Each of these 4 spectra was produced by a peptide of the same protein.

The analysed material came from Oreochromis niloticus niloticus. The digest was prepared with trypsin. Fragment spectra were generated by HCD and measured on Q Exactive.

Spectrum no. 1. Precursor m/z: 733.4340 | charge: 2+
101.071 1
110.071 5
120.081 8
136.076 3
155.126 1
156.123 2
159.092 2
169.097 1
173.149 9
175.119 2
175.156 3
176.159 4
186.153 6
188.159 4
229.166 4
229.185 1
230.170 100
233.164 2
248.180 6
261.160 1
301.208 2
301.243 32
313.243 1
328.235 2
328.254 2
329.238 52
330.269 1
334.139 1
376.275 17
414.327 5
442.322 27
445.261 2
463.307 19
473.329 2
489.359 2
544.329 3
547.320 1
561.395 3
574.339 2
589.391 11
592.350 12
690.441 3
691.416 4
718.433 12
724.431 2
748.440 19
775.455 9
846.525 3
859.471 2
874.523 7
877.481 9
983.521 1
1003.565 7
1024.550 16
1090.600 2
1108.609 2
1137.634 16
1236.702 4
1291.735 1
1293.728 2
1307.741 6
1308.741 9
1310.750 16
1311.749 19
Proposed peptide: (tmt)-VIFEGVESK(tmt) (99%)
Annotation: y1 376.28, y2 463.31, y3 592.35, y4 691.42, y5 748.44, y6 877.48, y7 1024.55, y8 1137.63, b1 329.24, b2 442.32, b3 589.39, b4 718.43, b5 775.46, b6 874.52, b7 1003.57, b8 1090.60, y3-H2O 574.34, y6-H2O 859.47, a1 301.24, a2 414.33, a3 561.40, a4 690.44, a6 846.53, parent-H2O 2+ 724.43, int. IF-CO 233.16, int. IF 261.16, int. FEG 334.14, F immonium 120.08, tag ion 230.17

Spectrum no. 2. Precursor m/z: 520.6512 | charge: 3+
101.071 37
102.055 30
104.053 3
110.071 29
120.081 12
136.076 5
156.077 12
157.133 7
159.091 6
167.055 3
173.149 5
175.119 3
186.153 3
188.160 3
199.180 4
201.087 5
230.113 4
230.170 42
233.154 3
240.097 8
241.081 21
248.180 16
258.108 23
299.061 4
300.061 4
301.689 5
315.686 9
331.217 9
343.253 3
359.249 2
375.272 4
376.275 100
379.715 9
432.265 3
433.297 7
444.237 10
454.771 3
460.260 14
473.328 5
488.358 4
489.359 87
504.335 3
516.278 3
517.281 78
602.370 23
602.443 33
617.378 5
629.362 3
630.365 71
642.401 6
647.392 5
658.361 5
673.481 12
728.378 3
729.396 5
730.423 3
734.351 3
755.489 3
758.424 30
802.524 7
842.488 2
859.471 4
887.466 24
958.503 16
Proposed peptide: (tmt)-TEGIQEALLK(tmt) (99%)
Annotation: y1 376.28, y2 489.36, y3 602.44, y4 673.48, y5 802.52, b1 331.22, b2 460.26, b3 517.28, b4 630.37, b5 758.42, b6 887.47, b7 958.50, y1-NH3 359.25, a2 432.27, a4 602.37, a6 859.47, int. EA 201.09, int. QE-CO 230.11, int. QE-H2O 240.10, int. QE 258.11, Q immonium 101.07, E immonium 102.06, tag ion 230.17

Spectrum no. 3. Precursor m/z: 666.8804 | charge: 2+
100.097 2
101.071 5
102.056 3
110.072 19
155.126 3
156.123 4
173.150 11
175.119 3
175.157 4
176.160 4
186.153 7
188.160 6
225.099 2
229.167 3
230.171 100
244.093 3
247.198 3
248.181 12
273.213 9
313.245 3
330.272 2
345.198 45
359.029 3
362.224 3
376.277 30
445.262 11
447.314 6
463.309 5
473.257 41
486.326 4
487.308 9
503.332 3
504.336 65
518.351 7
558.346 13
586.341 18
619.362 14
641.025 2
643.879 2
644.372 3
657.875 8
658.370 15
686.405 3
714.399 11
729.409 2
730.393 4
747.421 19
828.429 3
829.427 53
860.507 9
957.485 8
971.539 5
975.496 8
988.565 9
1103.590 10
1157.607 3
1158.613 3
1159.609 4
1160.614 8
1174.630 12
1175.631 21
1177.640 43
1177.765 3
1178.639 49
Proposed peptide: (tmt)-DQIQDQK(tmt) (99%)
Annotation: y1 376.28, y2 504.34, y3 619.36, y4 747.42, y5 860.51, y6 988.57, b1 345.20, b2 473.26, b3 586.34, b4 714.40, b5 829.43, b6 957.49, y2-H2O 486.33, y2-NH3 487.31, y4-H2O 729.41, y4-NH3 730.39, y6-NH3 971.54, a2 445.26, a3 558.35, a4 686.41, parent-H2O 2+ 657.88, parent-NH3 2+ 658.37, int. QD 244.09, Q immonium 101.07, tag ion 230.17

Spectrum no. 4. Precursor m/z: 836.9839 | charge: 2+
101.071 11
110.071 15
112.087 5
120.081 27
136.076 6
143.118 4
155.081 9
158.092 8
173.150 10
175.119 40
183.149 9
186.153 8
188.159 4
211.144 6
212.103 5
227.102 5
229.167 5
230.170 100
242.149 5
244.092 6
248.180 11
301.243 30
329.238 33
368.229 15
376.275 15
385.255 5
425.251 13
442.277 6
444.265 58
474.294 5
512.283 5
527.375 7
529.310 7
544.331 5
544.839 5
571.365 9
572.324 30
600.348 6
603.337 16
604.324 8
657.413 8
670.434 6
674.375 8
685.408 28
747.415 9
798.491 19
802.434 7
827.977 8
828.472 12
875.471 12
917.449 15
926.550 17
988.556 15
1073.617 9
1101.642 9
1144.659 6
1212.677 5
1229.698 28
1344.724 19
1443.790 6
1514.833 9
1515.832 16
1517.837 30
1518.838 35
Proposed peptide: (tmt)-VDQLIQFASGPLR (99%)
Annotation: y1 175.12, y3 385.26, y4 442.28, y5 529.31, y6 600.35, y7 747.42, y8 875.47, y9 988.56, y10 1101.64, y11 1229.70, y12 1344.72, b1 329.24, b2 444.27, b3 572.32, b4 685.41, b5 798.49, b6 926.55, b7 1073.62, b8 1144.66, y1-NH3 158.09, y3-NH3 368.23, y4-NH3 425.25, y5-NH3 512.28, y11-NH3 1212.68, a1 301.24, a3 544.33, a4 657.41, parent-H2O 2+ 827.98, parent-NH3 2+ 828.47, int. GP 155.08, int. PL-CO 183.15, int. PL 211.14, int. QL 242.15, int. DQ 244.09, Q immonium 101.07, R-NH3 immonium 112.09, F immonium 120.08, tag ion 230.17

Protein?
Uncharacterized protein (LOC100534459, I3JKA2).